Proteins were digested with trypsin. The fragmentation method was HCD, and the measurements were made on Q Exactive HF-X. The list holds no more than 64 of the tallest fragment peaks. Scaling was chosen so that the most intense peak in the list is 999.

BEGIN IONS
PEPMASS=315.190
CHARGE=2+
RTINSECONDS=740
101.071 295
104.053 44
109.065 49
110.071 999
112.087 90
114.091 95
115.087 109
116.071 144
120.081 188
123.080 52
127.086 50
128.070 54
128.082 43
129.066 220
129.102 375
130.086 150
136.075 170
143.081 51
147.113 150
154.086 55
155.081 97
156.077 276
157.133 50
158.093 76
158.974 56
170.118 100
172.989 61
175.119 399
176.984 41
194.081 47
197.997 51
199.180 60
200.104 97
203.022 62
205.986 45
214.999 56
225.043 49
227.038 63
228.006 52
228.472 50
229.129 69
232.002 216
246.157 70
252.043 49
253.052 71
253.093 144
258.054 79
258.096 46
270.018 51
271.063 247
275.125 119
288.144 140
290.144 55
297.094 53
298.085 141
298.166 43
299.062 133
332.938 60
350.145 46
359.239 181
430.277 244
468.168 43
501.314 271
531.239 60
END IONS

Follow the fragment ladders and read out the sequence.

Precursor m/z 315.190 at 2+ works out to 628.365 Da neutral mass.

y ladder (C-terminus first), start = water + proton (19.018):
y1 175.119: +156.101 = R
y2 246.157: +71.038 = A
y3 359.239: +113.082 = L/I
y4 430.277: +71.038 = A
y5 501.314: +71.037 = A
From the last y ion to the whole peptide (MH+): 128.06 = a gap (could be Q, or A + G, in either order)

Beginning at a proton (1.007), read the b ions from the N-terminus:
b? 129.066: +128.059 = a gap (could be Q, or A + G, in either order)
b? 200.104: +71.038 = A

What the steps support is [128.059 Da]AALAR; they leave the rest open. Each L may be isoleucine.

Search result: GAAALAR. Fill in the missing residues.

GA accounts for the 128.059 gap (calc. 128.059).
Its calculated mass is 628.366 Da, and the precursor gives 628.365.

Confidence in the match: 95%
Peak identities:
y1	175.119
y2	246.157
y3	359.239
y4	430.277
y5	501.314
b2	129.066
b3	200.104
y1-NH3	158.093
y2-NH3	229.129
a2	101.071
imm R-NH3	112.087